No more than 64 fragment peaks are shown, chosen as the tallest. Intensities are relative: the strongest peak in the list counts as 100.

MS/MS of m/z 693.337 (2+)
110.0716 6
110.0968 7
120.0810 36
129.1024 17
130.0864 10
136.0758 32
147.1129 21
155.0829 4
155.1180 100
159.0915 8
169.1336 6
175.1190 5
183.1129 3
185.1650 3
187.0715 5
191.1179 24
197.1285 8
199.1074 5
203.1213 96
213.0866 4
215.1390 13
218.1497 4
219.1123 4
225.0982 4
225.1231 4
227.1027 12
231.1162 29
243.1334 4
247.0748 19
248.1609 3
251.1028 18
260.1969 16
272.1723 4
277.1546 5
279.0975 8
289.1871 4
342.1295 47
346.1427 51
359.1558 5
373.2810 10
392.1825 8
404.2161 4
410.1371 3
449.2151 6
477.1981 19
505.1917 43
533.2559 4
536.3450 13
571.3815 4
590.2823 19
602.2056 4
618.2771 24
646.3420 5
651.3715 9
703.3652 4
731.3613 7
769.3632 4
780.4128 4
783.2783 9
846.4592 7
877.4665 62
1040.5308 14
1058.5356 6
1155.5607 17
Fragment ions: a2 (203.1213); y7 (877.4665); b3 (346.1427); int PED (342.1295); int DYPE (505.1917); imm Y (136.0758); b2 (231.1162); int PEDYI (618.2771); y1 (147.1129); int MD (247.0748); int DY-CO (251.1028); y1-H2O (129.1024); y9 (1155.5607); y2 (260.1969); y8 (1040.5308); y4 (536.3450); int PE (227.1027); y1-NH3 (130.0864); y3 (373.2810); y5 (651.3715); int DYI (392.1825); int DY (279.0975); int PEDYIL (731.3613); int PE-CO (199.1074); int YI (277.1546); y6 (780.4128); int MDY (410.1371)
Candidate: VMDYPEDYILK
Chance of being right: 0.99
Modifications: none
Molecular formula: C64H96N12O20S
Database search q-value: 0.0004
Order not fixed by the main ion series: V1-M2

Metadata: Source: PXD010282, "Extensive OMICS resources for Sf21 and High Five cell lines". The study covers Spodoptera frugiperda and Trichoplusia ni. Experimental condition: strain: Sf21; material: cells; extract: tryptic peptides, high pH reversed-phase prefractionated; method: MaxQuant Andromeda peak list, HCD FTMS. Protease used: trypsin. Peaks come from MaxQuant's processed lists, in which most multiply charged fragments are given as 1+.